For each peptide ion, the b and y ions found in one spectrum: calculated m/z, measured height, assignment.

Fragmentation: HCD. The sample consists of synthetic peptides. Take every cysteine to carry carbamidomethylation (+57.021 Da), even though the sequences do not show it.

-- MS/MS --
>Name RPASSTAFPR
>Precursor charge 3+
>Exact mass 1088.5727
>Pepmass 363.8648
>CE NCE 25
m/z,Height,ion
136.59,5,y2²⁺
175.12,32,y1
206.62,1,b4²⁺
210.12,9,y3²⁺
245.64,2,y4²⁺
254.16,12,b2
272.17,97,y2
296.17,2,y5²⁺
300.66,1,b6²⁺
325.20,24,b3
336.18,2,b7²⁺
412.23,30,b4
419.24,100,y3
467.24,8,y9²⁺
490.28,86,y4
499.26,26,b5
591.32,18,y5
600.31,26,b6
671.35,21,b7
678.36,4,y6

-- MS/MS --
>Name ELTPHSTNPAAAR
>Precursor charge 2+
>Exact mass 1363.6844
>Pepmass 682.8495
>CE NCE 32
m/z,Height,ion
175.12,7,y1
243.13,16,b2
246.16,2,y2
300.17,1,y6²⁺
317.19,2,y3
344.18,4,b3
388.23,1,y4
462.74,46,y9²⁺
485.28,13,y5
511.26,100,y10²⁺
560.28,4,b11²⁺
561.79,12,y11²⁺
578.29,3,b5
599.33,8,y6
618.33,2,y12²⁺
700.37,18,y7
787.41,56,y8
880.42,2,b8
924.46,17,y9
1021.52,39,y10
1048.51,1,b10
1119.54,1,b11
1122.57,4,y11

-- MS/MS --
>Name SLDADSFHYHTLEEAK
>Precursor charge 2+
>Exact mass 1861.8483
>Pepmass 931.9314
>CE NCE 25
m/z,Height,ion
201.12,20,b2
218.15,45,y2
316.15,20,b3
347.19,37,y3
476.24,28,y4
502.21,24,b5
681.33,57,y11²⁺
690.37,34,y6
774.36,100,y13²⁺
823.36,54,b14²⁺
827.43,63,y7
831.87,58,y14²⁺
858.88,86,b15²⁺
873.37,44,b8
990.49,48,y8
1036.44,42,b9
1127.55,47,y9
1361.65,41,y11

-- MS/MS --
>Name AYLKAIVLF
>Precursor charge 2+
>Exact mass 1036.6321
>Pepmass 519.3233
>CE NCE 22
m/z,Height,ion
166.09,74,y1
235.11,14,b2
279.17,55,y2
348.19,4,b3
378.24,4,y3
380.24,4,b7²⁺
402.27,1,y7²⁺
436.78,10,b8²⁺
476.29,1,b4
483.80,1,y8²⁺
491.32,1,y4
547.32,3,b5
562.36,1,y5
660.41,15,b6
690.45,8,y6
759.48,100,b7
803.54,25,y7
872.56,73,b8
966.60,1,y8

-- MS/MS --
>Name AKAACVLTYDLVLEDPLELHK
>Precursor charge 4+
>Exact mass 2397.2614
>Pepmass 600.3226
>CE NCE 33
m/z,Height,ion
147.11,16,y1
200.14,12,b2
251.63,6,b5²⁺
271.18,5,b3
284.17,31,y2
301.16,4,b6²⁺
320.19,3,y5²⁺
342.21,7,b4
368.72,28,y6²⁺
397.26,16,y3
408.23,9,b8²⁺
426.23,8,y7²⁺
490.76,6,y8²⁺
502.24,30,b5
526.30,13,y4
547.30,28,y9²⁺
596.83,22,y10²⁺
601.31,100,b6
639.38,11,y5
653.35,7,b12²⁺
710.89,6,y12²⁺
714.40,21,b7
736.44,89,y6
774.41,4,b14²⁺
792.42,3,y13²⁺
815.44,15,b8
842.94,6,y14²⁺
851.46,44,y7
980.50,46,y8
1093.59,71,y9
1192.66,16,y10
1206.62,3,b11
1305.74,4,y11

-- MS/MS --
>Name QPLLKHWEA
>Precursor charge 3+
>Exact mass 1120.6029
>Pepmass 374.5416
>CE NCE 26
m/z,Height,ion
219.10,10,y2
335.67,16,y5²⁺
392.21,100,y6²⁺
405.18,20,y3
448.75,68,y7²⁺
497.28,30,y8²⁺
516.78,54,b8²⁺
542.24,44,y4
670.33,54,y5
783.41,30,y6
896.50,12,y7

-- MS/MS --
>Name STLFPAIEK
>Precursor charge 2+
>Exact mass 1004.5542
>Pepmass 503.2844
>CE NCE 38
m/z,Height,ion
147.11,13,y1
189.09,27,b2
276.16,23,y2
279.17,9,y5²⁺
302.17,3,b3
352.70,1,y6²⁺
389.24,28,y3
460.28,13,y4
557.33,100,y5
617.33,1,b6
704.40,32,y6
817.48,7,y7

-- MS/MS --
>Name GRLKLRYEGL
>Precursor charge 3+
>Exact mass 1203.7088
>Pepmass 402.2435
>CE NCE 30
m/z,Height,ion
132.10,23,y1
189.12,8,y2
214.13,7,b2
228.16,1,b4²⁺
284.70,1,b5²⁺
327.21,3,b3
362.75,11,b6²⁺
444.28,5,b7²⁺
455.31,5,b4
508.80,33,b8²⁺
537.31,100,b9²⁺
568.39,1,b5
637.33,4,y5
724.49,1,b6
750.41,4,y6
878.51,1,y7

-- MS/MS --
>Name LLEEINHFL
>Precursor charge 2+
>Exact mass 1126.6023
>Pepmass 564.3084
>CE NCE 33
m/z,Height,ion
132.10,4,y1
227.18,82,b2
279.17,10,y2
322.18,3,y5²⁺
356.22,10,b3
416.23,57,y3
485.26,8,b4
507.77,2,y8²⁺
530.27,40,y4
598.34,1,b5
643.36,23,y5
772.40,35,y6
849.45,3,b7
901.44,100,y7
996.51,2,b8
1014.53,27,y8